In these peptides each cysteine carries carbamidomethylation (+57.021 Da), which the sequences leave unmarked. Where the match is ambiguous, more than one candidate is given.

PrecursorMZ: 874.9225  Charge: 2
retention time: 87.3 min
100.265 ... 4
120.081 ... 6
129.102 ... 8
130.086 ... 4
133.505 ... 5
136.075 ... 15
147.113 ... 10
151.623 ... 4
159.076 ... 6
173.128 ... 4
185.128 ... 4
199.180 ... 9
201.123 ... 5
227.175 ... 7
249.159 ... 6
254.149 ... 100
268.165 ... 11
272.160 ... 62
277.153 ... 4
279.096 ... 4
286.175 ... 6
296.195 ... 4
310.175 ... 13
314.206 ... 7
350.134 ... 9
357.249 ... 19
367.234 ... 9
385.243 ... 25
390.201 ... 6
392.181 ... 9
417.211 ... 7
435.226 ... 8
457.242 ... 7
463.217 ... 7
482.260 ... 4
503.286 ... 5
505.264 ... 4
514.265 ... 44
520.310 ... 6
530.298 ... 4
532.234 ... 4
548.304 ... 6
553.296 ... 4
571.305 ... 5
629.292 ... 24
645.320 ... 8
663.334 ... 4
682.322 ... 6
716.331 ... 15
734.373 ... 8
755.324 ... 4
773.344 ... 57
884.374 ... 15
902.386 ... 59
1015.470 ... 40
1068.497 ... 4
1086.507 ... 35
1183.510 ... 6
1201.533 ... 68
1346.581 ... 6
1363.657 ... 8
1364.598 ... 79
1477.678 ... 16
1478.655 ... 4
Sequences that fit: {"ASLLYDAIEGSN(deam)GFYK": "99%"}
Mods: deamidation on N12
Monoisotopic mass: 1747.8305 Da
Error: -0.0 ppm
Intensity explained: 88%
Backbone bonds with an ion: 13 of 15
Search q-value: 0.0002
Observed mass: 1747.830 Da
Residues the ladder does not order: A1-S2, G10-S11
Peak assignments:
100.265 ... 4 (unassigned)
120.081 ... 6 (imm. F)
129.102 ... 8 (y(1)-H2O)
130.086 ... 4 (y(1)-NH3)
133.505 ... 5 (unassigned)
136.075 ... 15 (imm. Y)
147.113 ... 10 (y(1))
151.623 ... 4 (unassigned)
159.076 ... 6 (b(2))
173.128 ... 4 (internal SL-CO)
185.128 ... 4 (internal AI)
199.180 ... 9 (internal LL-CO)
201.123 ... 5 (internal SL)
227.175 ... 7 (internal LL)
249.159 ... 6 (internal LY-CO)
254.149 ... 100 (b(3)-H2O)
268.165 ... 11 (unassigned)
272.160 ... 62 (b(3))
277.153 ... 4 (internal LY)
279.096 ... 4 (internal YD)
286.175 ... 6 (unassigned)
296.195 ... 4 (internal SLL-H2O)
310.175 ... 13 (y(2))
314.206 ... 7 (internal SLL)
350.134 ... 9 (internal YDA)
357.249 ... 19 (a(4))
367.234 ... 9 (b(4)-H2O)
385.243 ... 25 (b(4))
390.201 ... 6 (unassigned)
392.181 ... 9 (internal LYD)
417.211 ... 7 (unassigned)
435.226 ... 8 (unassigned)
457.242 ... 7 (y(3))
463.217 ... 7 (internal LYDA)
482.260 ... 4 (unassigned)
503.286 ... 5 (unassigned)
505.264 ... 4 (internal LLYD)
514.265 ... 44 (y(4))
520.310 ... 6 (a(5))
530.298 ... 4 (b(5)-H2O)
532.234 ... 4 (unassigned)
548.304 ... 6 (b(5))
553.296 ... 4 (unassigned)
571.305 ... 5 (unassigned)
629.292 ... 24 (y(5))
645.320 ... 8 (b(6)-H2O)
663.334 ... 4 (b(6))
682.322 ... 6 (unassigned)
716.331 ... 15 (unassigned)
734.373 ... 8 (b(7))
755.324 ... 4 (unassigned)
773.344 ... 57 (y(7))
884.374 ... 15 (y(8)-H2O)
902.386 ... 59 (y(8))
1015.470 ... 40 (y(9))
1068.497 ... 4 (y(10)-H2O)
1086.507 ... 35 (y(10))
1183.510 ... 6 (unassigned)
1201.533 ... 68 (y(11))
1346.581 ... 6 (y(12)-H2O)
1363.657 ... 8 (unassigned)
1364.598 ... 79 (y(12))
1477.678 ... 16 (y(13))
1478.655 ... 4 (unassigned)

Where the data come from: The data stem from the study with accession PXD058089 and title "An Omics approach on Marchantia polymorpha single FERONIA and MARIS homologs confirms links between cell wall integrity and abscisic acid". The analysed material came from Marchantia polymorpha. The sample: run type: fraction series; material: thallus with rhizoids; pooled conditions: Tak-1, Tak-2, Mpfer-1, Mpmri-1; extract: strong cation exchange fractionation; fraction: SCX fraction 7. Proteolytic enzyme: trypsin. Instrument: Q Exactive Plus, HCD.